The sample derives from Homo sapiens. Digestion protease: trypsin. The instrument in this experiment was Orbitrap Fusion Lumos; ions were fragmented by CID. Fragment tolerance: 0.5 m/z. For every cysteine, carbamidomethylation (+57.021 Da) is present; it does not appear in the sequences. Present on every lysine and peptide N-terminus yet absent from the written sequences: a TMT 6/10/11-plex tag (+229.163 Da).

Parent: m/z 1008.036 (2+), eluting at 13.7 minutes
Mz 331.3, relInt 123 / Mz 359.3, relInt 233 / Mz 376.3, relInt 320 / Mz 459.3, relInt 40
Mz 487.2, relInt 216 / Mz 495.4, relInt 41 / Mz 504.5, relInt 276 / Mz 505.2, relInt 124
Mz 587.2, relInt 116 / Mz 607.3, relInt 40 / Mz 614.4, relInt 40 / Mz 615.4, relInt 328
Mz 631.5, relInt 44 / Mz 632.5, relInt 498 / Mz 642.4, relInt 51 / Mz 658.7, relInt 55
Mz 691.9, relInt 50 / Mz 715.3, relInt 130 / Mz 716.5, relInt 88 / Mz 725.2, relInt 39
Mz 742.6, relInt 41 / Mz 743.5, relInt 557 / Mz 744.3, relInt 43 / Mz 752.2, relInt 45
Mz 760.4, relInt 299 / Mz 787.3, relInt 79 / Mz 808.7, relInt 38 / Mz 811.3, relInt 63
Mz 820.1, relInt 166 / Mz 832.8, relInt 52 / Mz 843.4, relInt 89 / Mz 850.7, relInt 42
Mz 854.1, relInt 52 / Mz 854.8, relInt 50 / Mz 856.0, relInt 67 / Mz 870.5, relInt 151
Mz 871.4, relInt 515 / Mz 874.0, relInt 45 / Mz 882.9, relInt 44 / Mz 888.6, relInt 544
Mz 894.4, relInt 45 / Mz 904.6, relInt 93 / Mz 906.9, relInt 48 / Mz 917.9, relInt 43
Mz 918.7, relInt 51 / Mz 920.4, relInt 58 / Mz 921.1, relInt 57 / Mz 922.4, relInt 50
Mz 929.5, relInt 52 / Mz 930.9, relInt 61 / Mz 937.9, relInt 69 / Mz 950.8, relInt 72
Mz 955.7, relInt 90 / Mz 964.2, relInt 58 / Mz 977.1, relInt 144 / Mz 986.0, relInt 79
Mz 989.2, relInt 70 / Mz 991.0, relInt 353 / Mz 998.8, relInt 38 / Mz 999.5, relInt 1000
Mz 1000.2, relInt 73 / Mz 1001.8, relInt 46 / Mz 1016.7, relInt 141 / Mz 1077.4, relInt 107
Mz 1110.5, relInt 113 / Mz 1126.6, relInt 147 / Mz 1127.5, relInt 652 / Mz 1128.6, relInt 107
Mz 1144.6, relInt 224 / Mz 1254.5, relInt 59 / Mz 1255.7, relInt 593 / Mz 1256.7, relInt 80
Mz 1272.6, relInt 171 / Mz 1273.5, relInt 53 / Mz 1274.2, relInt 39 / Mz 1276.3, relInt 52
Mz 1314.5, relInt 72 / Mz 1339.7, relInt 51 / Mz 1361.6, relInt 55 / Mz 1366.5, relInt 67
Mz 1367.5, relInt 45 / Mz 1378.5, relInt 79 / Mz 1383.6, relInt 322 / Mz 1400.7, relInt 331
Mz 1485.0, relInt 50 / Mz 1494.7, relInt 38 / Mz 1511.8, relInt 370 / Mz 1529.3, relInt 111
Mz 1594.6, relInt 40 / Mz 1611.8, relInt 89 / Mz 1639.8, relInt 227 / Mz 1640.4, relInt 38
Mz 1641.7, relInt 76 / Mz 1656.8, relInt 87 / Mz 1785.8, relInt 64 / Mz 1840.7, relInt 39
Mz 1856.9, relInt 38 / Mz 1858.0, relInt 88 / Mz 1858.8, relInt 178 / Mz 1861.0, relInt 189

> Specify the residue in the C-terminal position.
Lysine (K)

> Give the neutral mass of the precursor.
Mass (neutral) 2014.057 Da, computed as (m/z − 1.00728) × 2.

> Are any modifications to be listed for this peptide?
No, none.

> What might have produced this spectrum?
EQQQQQQQQQQK
Est. probability: 99%
Next best: none

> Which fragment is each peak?
b7 at 1127.5; b8 at 1255.7; b4 at 743.5; y5 at 888.6; b5 at 871.4; y3 at 632.5; b10 at 1511.8; y9 at 1400.7; b3 at 615.4; b9 at 1383.6; y1 at 376.3; y4 at 760.4; y2 at 504.5; b1 at 359.3; b11 at 1639.8; y7 at 1144.6; b2 at 487.2; y8 at 1272.6; y5-H2O at 870.5; y7-H2O at 1126.6; y6 at 1016.7; a4 at 715.3; a1 at 331.3; b7-NH3 at 1110.5; b7 13C at 1128.6; a5 at 843.4; a11 at 1611.8; y11 at 1656.8; b8 13C at 1256.7; y8 13C at 1273.5; b4 13C at 744.3; a2 at 459.3; y3-H2O at 614.4; b10-NH3 at 1494.7

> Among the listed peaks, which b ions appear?
b1, b2, b3, b4, b5, b7, b8, b9, b10 and b11.

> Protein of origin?
ATP-binding cassette sub-family F member 1 (ABCF1, Q8NE71), residues 63 to 74; number of other genes with the same peptide: 1.

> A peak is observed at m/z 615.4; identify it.
The m/z 615.4 peak is b3, meaning the first 3 residues (EQQ), charge 1+.